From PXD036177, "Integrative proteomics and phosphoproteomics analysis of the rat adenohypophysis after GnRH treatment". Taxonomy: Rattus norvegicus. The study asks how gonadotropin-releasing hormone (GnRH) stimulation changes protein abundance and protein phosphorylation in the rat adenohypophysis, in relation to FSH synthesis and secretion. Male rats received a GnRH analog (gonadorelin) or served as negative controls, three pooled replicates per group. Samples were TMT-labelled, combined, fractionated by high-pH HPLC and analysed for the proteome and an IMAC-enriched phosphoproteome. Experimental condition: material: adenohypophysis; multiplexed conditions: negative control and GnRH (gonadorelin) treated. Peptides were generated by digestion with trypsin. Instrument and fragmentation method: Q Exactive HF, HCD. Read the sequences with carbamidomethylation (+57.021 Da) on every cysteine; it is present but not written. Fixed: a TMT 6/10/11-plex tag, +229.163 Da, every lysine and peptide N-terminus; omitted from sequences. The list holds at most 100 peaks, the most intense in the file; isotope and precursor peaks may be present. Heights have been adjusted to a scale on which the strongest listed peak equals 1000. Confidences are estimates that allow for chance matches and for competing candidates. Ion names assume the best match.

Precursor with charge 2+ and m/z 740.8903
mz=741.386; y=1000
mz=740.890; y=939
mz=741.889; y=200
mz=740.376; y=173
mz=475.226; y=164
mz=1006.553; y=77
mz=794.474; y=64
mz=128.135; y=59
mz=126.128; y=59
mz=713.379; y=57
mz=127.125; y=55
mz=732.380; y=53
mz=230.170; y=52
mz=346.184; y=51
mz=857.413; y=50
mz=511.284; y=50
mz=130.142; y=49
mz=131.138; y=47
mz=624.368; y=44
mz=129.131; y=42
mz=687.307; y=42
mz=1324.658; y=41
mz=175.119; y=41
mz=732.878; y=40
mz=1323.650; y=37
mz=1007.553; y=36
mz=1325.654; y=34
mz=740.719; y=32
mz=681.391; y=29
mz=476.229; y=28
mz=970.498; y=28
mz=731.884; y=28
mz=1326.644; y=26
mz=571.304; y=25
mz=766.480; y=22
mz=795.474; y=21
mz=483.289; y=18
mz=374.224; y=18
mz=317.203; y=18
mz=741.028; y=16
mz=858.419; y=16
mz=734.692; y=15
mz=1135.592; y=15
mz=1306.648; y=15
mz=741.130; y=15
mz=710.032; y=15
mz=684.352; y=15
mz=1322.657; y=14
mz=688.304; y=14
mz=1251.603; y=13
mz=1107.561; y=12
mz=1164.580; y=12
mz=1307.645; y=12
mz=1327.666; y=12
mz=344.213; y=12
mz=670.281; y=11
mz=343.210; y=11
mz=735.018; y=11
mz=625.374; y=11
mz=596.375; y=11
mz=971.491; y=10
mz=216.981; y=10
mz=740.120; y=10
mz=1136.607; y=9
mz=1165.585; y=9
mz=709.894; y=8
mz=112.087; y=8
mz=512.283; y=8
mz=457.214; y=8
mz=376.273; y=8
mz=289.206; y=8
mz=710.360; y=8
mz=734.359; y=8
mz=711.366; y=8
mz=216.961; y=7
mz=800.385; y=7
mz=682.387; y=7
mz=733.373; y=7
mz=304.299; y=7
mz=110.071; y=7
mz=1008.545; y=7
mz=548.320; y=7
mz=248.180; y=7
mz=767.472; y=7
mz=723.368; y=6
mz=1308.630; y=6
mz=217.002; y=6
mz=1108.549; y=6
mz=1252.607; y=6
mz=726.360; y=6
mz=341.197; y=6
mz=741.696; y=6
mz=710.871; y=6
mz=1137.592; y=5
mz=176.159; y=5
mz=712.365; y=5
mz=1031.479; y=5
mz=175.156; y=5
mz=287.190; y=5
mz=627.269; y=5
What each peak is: {"741.386": "p++ isotope", "740.890": "p++", "741.889": "p++ 2nd isotope", "475.226": "y_4+", "1006.553": "b_8+", "794.474": "b_6+", "128.135": "reporter ion", "126.128": "reporter ion", "127.125": "reporter ion", "732.380": "p-NH3++", "230.170": "intact tag", "346.184": "y_3+", "857.413": "y_8+", "511.284": "b_3+", "130.142": "reporter ion", "131.138": "reporter ion", "624.368": "b_4+", "129.131": "reporter ion", "687.307": "y_6+", "175.119": "y_1+", "732.878": "p-NH3++ isotope", "1007.553": "b_8+ isotope", "681.391": "b_5+", "476.229": "y_4+ isotope", "970.498": "y_9+", "731.884": "p-H2O++", "766.480": "a_6+", "795.474": "b_6+ isotope", "483.289": "a_3+", "374.224": "b_2+", "317.203": "b_1+", "858.419": "y_8+ isotope", "1135.592": "b_9+", "1306.648": "b_11+", "688.304": "y_6+ isotope", "1107.561": "y_10+", "1164.580": "y_11+", "1307.645": "b_11+ isotope", "670.281": "y_6-NH3+", "625.374": "b_4+ isotope", "596.375": "a_4+", "1165.585": "y_11+ isotope", "112.087": "imm. R-NH3", "512.283": "b_3+ isotope", "457.214": "y_4-H2O+", "289.206": "a_1+", "800.385": "y_7+", "733.373": "p-NH3++ 2nd isotope", "110.071": "imm. H"}
Best hit: SGHLGLPDEGNR
Estimated probability: 0.99
Modifications: only the fixed ones
Error: +1.9 ppm
Matched intensity: 82%
Neutral mass: 1479.766 Da
Order taken from the database: P7-D8, G10-N11